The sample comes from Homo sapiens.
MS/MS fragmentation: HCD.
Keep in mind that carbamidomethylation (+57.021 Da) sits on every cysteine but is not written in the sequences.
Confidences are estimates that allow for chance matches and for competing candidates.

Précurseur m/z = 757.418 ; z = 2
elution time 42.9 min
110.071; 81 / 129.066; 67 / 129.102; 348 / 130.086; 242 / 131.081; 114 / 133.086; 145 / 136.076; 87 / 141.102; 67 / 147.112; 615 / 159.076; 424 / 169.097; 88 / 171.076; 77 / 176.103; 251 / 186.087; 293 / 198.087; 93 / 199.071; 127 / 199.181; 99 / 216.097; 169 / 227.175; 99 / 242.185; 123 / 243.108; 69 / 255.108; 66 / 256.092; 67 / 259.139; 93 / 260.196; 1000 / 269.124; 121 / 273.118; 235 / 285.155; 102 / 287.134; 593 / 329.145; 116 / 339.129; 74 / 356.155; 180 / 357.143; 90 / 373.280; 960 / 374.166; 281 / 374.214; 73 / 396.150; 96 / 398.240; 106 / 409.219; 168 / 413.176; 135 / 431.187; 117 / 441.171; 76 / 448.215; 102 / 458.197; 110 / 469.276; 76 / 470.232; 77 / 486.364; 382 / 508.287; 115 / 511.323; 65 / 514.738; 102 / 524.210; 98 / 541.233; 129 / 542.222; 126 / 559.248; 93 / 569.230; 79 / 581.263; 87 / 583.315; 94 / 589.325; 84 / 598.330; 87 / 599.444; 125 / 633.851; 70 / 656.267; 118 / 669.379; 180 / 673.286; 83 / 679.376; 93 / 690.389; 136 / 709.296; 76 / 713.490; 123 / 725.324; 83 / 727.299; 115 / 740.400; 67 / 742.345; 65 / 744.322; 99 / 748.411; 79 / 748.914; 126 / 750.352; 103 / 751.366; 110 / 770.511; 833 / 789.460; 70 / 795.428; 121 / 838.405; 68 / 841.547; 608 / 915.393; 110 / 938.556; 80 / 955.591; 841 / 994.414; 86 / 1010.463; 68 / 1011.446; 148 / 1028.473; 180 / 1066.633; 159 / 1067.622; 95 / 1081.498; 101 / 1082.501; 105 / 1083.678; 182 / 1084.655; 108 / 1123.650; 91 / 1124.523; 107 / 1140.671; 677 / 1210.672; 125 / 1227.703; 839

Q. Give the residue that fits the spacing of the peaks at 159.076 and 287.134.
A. Difference 128.058, in line with glutamine (Q) (residue mass 128.059).

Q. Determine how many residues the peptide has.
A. Residues: 15.

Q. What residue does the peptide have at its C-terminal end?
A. Lysine, K.

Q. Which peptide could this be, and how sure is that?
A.
- TGQSGQNAGNLIILK (99%)

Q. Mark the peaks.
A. 129.066 internal-AG, 129.102 y1-H2O, 130.086 y1-NH3, 131.081 a2, 147.112 y1, 159.076 b2, 186.087 internal-GQ, 198.087 internal-QS-H2O, 199.181 internal-LI-CO, 216.097 internal-QS, 227.175 internal-LI, 242.185 y2-H2O, 243.108 internal-QN, 255.108 internal-GQS-H2O, 259.139 a3, 260.196 y2, 269.124 b3-H2O, 273.118 internal-GQS, 285.155 internal-GNL, 287.134 b3, 356.155 b4-H2O, 357.143 b4-NH3, 373.280 y3, 374.166 b4, 398.240 internal-GNLI, 413.176 b5-H2O, 431.187 b5, 486.364 y4, 541.233 b6-H2O, 542.222 b6-NH3, 559.248 b6, 599.444 y5, 656.267 b7-NH3, 669.379 y13-H2O(2+), 673.286 b7, 713.490 y6, 727.299 b8-NH3, 744.322 b8, 748.411 prec-H2O(2+), 748.914 prec-H2O(2+) 13C, 770.511 y7, 841.547 y8, 915.393 b10, 938.556 y9-NH3, 955.591 y9, 1010.463 b11-H2O, 1011.446 b11-NH3, 1028.473 b11, 1123.650 y11-NH3, 1124.523 b12-NH3, 1140.671 y11, 1210.672 y12-NH3, 1227.703 y12

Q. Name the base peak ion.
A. The peak at m/z 260.196 is assigned to y2, which represents the last 2 residues (LK), charge 1+.

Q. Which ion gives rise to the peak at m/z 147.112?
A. Peak m/z 147.112 -> y1: the last residue (K), charge 1+.

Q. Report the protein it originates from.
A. Protocadherin alpha-C2 (PCDHAC2, Q9Y5I4), residues 833 to 847.